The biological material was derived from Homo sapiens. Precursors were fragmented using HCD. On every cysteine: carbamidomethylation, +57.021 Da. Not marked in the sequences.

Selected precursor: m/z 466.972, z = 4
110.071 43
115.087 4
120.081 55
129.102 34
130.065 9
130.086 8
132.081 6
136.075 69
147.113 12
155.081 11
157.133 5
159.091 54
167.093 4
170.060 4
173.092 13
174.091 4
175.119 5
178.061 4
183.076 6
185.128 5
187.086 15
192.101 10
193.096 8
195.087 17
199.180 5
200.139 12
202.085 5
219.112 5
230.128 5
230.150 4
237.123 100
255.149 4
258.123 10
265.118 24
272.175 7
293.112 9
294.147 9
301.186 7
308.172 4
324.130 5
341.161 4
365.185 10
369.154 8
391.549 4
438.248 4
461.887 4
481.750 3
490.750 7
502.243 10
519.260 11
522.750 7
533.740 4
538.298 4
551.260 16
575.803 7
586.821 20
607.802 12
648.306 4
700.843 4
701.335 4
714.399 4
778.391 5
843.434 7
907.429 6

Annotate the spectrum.
| m/z | ion |
|---|---|
| 110.071 | imm H |
| 129.102 | y1-H2O |
| 130.086 | y1-NH3 |
| 136.075 | imm Y |
| 147.113 | y1 |
| 159.091 | imm W |
| 167.093 | internal-GH-CO |
| 195.087 | internal-GH |
| 230.128 | internal-AW-CO |
| 230.150 | y2-CH4SO |
| 237.123 | a2 |
| 258.123 | internal-AW |
| 265.118 | b2 |
| 293.112 | internal-YE |
| 294.147 | y2 |
| 301.186 | y3-CH4SO |
| 308.172 | internal-LGH |
| 324.130 | internal-GHE |
| 365.185 | y3 |
| 438.248 | y4-CH4SO |
| 490.750 | y8-CH4SO++ |
| 502.243 | y4 |
| 519.260 | y9-CH4SO++ |
| 522.750 | y8++ |
| 551.260 | y9++ |
| 575.803 | y10-CH4SO++ |
| 607.802 | y10++ |
| 700.843 | y11++ |
| 778.391 | y6 |
| 843.434 | y7-CH4SO |
| 907.429 | y7 |

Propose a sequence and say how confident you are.
TYEAWLGHEYLHAM(ox)K
Estimated probability: 0.99